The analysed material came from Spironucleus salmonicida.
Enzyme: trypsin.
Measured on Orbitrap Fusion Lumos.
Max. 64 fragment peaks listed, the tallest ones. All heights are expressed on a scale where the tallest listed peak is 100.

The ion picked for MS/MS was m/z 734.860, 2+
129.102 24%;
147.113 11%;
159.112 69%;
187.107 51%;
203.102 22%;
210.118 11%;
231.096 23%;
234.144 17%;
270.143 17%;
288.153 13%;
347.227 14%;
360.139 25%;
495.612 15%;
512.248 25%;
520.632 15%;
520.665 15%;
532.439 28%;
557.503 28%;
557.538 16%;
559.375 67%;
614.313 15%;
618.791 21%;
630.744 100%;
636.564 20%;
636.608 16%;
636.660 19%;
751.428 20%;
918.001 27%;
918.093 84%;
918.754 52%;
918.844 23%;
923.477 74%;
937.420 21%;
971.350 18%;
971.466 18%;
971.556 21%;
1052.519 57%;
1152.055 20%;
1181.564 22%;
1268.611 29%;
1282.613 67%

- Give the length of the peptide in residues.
  It has 14 residues.

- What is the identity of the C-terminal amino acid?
  Lysine, K.

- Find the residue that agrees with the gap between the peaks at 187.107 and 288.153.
  It works out to 101.046, which fits threonine (T) (residue mass 101.048).

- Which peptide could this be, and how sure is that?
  {"SVTEEGDFASVLSK": "very strong"}

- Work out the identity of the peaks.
  147.113 y1, 234.144 y2, 347.227 y3, 751.428 y7, 923.477 y9, 1052.519 y10, 1181.564 y11, 1282.613 y12, 187.107 b2, 288.153 b3, 129.102 y1-H2O, 270.143 b3-H2O, 159.112 a2, 360.139 int. TEE